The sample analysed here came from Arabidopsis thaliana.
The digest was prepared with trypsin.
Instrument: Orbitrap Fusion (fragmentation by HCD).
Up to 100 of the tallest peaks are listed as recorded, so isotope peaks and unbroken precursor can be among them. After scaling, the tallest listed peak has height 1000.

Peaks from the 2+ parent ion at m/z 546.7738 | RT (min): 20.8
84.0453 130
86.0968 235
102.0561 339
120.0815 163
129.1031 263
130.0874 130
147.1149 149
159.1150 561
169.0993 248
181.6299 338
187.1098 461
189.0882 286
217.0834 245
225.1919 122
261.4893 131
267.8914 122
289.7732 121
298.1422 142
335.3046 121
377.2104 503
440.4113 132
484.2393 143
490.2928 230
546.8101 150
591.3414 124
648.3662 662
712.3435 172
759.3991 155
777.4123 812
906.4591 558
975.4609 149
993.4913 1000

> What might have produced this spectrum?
{"VSEEGTITEK": "99%"}

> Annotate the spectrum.
993.49 y9, 777.41 y7, 648.37 y6, 159.12 a2, 906.46 y8, 377.21 y3, 187.11 b2, 102.06 immonium E, 189.09 int SE-CO, 129.10 y1-H2O, 169.10 b2-H2O, 217.08 int SE, 86.10 immonium L/I, 490.29 y4, 759.40 y7-H2O, 147.11 y1, 975.46 y9-H2O, 298.14 b3-H2O, 84.05 immonium E-H2O, 130.09 y1-NH3, 591.34 y5

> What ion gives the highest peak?
The peak at m/z 993.4913 is the ion y9, which here means the last 9 residues (SEEGTITEK), charge 1+.

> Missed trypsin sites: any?
No missed sites.